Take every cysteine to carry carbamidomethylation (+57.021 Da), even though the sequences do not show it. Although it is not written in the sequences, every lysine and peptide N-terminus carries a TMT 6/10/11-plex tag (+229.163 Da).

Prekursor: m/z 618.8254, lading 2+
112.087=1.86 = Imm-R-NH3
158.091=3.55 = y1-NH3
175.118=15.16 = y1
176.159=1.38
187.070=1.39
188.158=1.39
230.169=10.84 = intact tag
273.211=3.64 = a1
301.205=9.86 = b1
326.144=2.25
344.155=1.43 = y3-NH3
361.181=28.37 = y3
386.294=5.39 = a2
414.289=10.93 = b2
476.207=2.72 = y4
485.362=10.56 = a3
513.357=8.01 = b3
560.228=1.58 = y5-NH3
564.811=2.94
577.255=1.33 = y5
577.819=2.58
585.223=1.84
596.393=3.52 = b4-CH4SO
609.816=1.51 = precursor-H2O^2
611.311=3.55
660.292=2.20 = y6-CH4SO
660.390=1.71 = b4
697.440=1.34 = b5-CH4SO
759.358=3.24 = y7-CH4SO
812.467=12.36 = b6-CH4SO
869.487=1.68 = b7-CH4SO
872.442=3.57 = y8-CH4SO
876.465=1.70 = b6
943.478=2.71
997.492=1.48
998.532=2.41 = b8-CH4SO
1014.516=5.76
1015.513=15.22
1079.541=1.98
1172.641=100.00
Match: AIVM[+15.9949]TDGER
Assignment confidence: 99%
PTMs: oxidation on M4
Formula: C48[13C]4H90N13[15N]O18S
Calculated monoisotopic mass: 1235.6383 Da
Mass error: -1.6 ppm
Intensity explained: 51%
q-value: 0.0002
Order taken from the database: G7-E8

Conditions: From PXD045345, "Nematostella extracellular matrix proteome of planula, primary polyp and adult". The biological material was derived from Nematostella vectensis. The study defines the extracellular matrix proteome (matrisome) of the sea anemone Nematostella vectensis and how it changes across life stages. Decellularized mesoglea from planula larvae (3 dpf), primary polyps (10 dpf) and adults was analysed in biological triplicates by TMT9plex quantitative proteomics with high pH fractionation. Conditions of this sample: material: decellularized mesoglea (extracellular matrix). Protease used: trypsin. The measurements were made on Q Exactive.